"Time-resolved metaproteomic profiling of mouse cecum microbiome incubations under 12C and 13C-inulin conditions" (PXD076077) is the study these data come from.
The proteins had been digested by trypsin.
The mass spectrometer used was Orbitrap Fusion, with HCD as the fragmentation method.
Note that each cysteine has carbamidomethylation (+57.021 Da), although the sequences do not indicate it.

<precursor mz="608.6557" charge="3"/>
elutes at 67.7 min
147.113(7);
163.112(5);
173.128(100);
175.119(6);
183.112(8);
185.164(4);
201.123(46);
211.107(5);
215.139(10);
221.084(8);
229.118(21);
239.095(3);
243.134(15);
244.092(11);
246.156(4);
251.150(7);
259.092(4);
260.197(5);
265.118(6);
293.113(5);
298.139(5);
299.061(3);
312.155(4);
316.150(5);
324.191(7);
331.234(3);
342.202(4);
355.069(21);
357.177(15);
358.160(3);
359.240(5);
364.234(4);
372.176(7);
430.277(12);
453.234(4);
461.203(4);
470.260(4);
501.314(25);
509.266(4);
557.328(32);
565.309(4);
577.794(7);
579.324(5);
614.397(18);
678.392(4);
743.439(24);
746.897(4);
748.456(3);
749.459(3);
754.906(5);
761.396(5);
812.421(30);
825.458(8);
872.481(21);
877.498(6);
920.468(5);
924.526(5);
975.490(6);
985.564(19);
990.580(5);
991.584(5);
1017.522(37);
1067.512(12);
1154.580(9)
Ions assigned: {"147.113": "y1", "260.197": "y2", "331.234": "y3", "920.468": "y8", "1017.522": "y9", "509.266": "y9++", "1154.580": "y10", "577.794": "y10++", "754.906": "y13++", "812.421": "y14++", "201.123": "b2", "316.150": "b3", "183.112": "b2-H2O", "298.139": "b3-H2O", "173.128": "a2", "357.177": "internal-LDQ", "364.234": "internal-LLH", "470.260": "internal-LDQL"}
Leading candidate: SLDQLLHPTFEPDALK - 0.99
Modified residues: none | Chemical formula: C83H130N20O26 | Monoisotopic mass: 1822.9465 Da | Explained intensity: 43% | Cleavages seen: 8 of 15 | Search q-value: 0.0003 | Residues whose order the peaks leave open: S1-L2, Q4-L6, T9-D13